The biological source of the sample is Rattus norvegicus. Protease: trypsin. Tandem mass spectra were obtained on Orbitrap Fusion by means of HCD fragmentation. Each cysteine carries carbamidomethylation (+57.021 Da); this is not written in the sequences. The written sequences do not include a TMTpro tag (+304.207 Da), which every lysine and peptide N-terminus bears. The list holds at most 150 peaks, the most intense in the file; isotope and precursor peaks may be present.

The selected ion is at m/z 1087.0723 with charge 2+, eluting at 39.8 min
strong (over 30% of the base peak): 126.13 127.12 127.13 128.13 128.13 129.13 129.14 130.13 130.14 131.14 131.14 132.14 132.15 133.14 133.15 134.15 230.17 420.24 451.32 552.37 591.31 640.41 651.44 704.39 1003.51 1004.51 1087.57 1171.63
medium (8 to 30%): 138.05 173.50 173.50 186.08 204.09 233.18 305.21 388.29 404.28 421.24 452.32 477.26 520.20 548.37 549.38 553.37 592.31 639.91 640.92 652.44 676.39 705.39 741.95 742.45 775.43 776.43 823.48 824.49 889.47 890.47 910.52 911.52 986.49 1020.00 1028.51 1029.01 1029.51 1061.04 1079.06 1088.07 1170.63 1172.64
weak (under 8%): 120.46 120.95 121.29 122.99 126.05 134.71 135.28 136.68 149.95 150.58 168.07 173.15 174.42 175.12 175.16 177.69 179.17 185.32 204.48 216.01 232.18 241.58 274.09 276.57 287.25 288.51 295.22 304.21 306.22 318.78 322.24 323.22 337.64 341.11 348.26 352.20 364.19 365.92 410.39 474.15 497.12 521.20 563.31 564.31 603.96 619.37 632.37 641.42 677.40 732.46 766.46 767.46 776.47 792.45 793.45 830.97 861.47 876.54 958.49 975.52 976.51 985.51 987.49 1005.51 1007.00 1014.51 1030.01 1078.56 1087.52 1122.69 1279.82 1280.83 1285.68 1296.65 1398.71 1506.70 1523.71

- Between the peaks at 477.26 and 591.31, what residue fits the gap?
  Subtraction gives 114.05, which matches the residue mass of asparagine (N) (114.04).

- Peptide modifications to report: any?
  No, nothing to report.

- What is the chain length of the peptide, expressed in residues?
  A total of 15 residues.

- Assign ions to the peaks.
  reporter ion 126.13; reporter ion 127.12; reporter ion 127.13; reporter ion 128.13; reporter ion 128.13; reporter ion 129.13; reporter ion 129.14; reporter ion 130.13; reporter ion 130.14; reporter ion 131.14; reporter ion 131.14; reporter ion 132.14; reporter ion 132.15; reporter ion 133.14; reporter ion 133.15; reporter ion 134.15; intact tag 305.21; intact tag M+1 306.22; b(1) 420.24; b(1) M+1 421.24; y(1) 451.32; y(1) M+1 452.32; b(2) 477.26; int(PYSGD) 520.20; int(PYSGD) M+1 521.20; y(2) 552.37; y(2) M+1 553.37; a(3) 563.31; a(3) M+1 564.31; b(3) 591.31; b(3) M+1 592.31; y(3) 651.44; y(3) M+1 652.44; a(4) 676.39; a(4) M+1 677.40; b(4) 704.39; b(4) M+1 705.39; y(4) 766.46; b(5) 775.43; b(5) M+1 776.43; y(5) 823.48; y(5) M+1 824.49; a(6) 861.47; b(6) 889.47; b(6) M+1 890.47; y(6) 910.52; y(6) M+1 911.52; a(7) 975.52; a(7) M+1 976.51; b(7)-H2O 985.51; b(7)-NH3 986.49; b(7)-NH3 M+1 987.49; b(7) 1003.51; b(7) M+1 1004.51; b(7) M+2 1005.51; precursor-NH3++ 1078.56; y(8) 1170.63; y(10) 1398.71

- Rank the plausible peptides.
  DGNLANNPYSGDVTK
Confidence: very strong, 99%

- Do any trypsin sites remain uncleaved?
  No, none.

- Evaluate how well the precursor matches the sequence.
  Calculated m/z 1087.0727 implies an error of -0.3 ppm.

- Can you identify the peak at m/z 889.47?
  m/z: 889.47 | Ion: b(6) | Description: the first 6 residues (DGNLAN), charge 1+